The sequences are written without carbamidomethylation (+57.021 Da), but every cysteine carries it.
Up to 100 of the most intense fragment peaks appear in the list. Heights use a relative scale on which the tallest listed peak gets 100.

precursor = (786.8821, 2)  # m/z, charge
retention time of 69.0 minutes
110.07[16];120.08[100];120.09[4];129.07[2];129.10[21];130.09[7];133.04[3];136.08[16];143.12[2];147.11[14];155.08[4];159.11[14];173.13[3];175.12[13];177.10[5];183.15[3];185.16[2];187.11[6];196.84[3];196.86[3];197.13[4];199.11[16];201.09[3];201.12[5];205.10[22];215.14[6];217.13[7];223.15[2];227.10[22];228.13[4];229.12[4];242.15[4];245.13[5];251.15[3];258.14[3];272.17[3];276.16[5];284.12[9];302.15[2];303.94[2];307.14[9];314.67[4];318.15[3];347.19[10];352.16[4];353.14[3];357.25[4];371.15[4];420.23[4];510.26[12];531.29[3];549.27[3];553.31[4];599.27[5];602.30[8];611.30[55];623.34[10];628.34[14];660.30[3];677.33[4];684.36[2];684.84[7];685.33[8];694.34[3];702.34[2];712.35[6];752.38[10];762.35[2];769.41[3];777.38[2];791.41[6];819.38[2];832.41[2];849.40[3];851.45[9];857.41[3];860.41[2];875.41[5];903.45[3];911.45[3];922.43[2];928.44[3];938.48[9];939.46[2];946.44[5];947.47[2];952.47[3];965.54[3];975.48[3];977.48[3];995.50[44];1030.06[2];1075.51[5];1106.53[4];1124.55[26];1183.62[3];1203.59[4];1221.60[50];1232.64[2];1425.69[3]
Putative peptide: FGFPEGSVELYAEK
Chance of being right: 0.99
PTMs: none; Monoisotopic mass: 1571.7508 Da; Precursor mass error: -0.7 ppm; Bonds covered: 13 of 13; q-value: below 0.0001; Protein match: Small ribosomal subunit protein uS3 (Rps3, P62908); Protein positions: 77-90; Protein's organism: Mus musculus; Residues the ladder does not order: none
Assignments: 120.08 [imm(F)], 129.10 [y1-H2O], 130.09 [y1-NH3], 136.08 [imm(Y)], 147.11 [y1], 159.11 [int. SV-CO], 177.10 [a2], 187.11 [int. SV], 199.11 [int. PE-CO], 201.09 [int. AE], 201.12 [int. VE-CO], 205.10 [b2], 217.13 [int. FP-CO], 227.10 [int. PE], 229.12 [int. VE], 245.13 [int. FP], 258.14 [y2-H2O], 276.16 [y2], 284.12 [int. PEG], 302.15 [int. GFP], 347.19 [y3], 352.16 [b3], 371.15 [int. PEGS], 510.26 [y4], 599.27 [int. PEGSVE], 602.30 [y11-H2O 2+], 611.30 [y11 2+], 623.34 [y5], 684.84 [y12 2+], 752.38 [y6], 851.45 [y7], 938.48 [y8], 995.50 [y9], 1106.53 [y10-H2O], 1124.55 [y10], 1203.59 [y11-H2O], 1221.60 [y11], 1425.69 [y13]

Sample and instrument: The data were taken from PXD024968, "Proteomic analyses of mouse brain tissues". The analysed material came from Mus musculus. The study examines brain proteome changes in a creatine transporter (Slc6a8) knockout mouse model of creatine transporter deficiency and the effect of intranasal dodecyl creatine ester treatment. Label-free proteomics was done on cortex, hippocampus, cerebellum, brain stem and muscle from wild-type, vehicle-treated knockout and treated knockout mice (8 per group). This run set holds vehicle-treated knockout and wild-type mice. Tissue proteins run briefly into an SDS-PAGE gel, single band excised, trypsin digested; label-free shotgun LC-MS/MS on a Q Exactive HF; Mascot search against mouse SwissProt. Cleavage enzyme: trypsin. The spectra come from Q Exactive HF, and fragmentation was by HCD.